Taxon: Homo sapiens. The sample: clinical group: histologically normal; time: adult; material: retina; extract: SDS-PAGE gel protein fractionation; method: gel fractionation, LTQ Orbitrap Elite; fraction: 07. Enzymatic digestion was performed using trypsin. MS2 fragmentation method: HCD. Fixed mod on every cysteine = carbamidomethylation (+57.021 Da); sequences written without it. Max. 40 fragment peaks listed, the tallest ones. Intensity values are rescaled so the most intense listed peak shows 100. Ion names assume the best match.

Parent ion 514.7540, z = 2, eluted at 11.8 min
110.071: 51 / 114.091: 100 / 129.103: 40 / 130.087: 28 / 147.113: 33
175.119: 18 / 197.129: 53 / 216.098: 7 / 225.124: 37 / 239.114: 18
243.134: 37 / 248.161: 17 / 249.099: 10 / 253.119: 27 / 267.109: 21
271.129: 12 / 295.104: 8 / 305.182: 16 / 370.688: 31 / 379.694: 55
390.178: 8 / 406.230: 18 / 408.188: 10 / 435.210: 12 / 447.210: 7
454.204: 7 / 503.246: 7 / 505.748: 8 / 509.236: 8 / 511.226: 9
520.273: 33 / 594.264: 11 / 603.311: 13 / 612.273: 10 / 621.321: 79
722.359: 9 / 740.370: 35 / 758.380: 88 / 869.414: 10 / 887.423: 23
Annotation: Imm-H at 110.071; a1 at 114.091; y1-18 at 129.103; y1-17 at 130.087; y1 at 147.113; internal TN at 216.098; internal HT at 239.114; a2 at 243.134; y2 at 248.161; internal EH-18 at 249.099; b2-18 at 253.119; internal EH at 267.109; b2 at 271.129; y3 at 305.182; y7-18^2 at 370.688; y7^2 at 379.694; b3-18 at 390.178; y4 at 406.230; b3 at 408.188; y8-18^2 at 435.210; internal HTNT at 454.204; y5-17 at 503.246; precursor-18^2 at 505.748; b4 at 509.236; y5 at 520.273; y6-18 at 603.311; y6 at 621.321; y7-18 at 740.370; y7 at 758.380; y8-18 at 869.414; y8 at 887.423
Rank 1: (ac)-VEHTNTGTK
How sure: 0.99
Mods: acetylation on the N-terminus
Elemental formula: C42H69N13O17
Mass error: +0.0 ppm
Explained intensity: 84%
Bond coverage: 8 of 8
From protein: Glycogen phosphorylase, liver form (PYGL, P06737)
Residues: 207-215
Order not fixed by the main ion series: none